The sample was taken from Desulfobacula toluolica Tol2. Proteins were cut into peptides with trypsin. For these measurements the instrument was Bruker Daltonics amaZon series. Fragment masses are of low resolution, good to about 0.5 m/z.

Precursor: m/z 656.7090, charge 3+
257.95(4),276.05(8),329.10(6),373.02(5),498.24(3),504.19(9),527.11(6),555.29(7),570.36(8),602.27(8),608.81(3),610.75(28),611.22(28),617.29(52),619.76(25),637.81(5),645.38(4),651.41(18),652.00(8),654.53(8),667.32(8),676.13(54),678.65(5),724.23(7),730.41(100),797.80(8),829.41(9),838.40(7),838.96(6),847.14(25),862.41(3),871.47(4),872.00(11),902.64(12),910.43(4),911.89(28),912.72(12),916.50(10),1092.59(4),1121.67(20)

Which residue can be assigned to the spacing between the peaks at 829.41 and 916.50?
The gap comes to 87.09. The residue that fits is serine (S), residue mass 87.03.

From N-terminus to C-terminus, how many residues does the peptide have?
Residue count: 17.

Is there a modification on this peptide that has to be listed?
No, none to report.

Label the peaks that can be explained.
730.41 [y6+], 676.13 [b12++], 617.29 [y5+], 911.89 [b16++], 610.75 [b11-H2O++], 847.14 [b15++], 619.76 [b11++], 1121.67 [b10-H2O+], 902.64 [b16-H2O++], 916.50 [y8+], 829.41 [y7+], 276.05 [y2+], 570.36 [b10++], 667.32 [b12-H2O++], 555.29 [b5+], 871.47 [y15++], 862.41 [y15-H2O++]

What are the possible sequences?
LITVKPWDVSVINQVEK
Probability: 0.99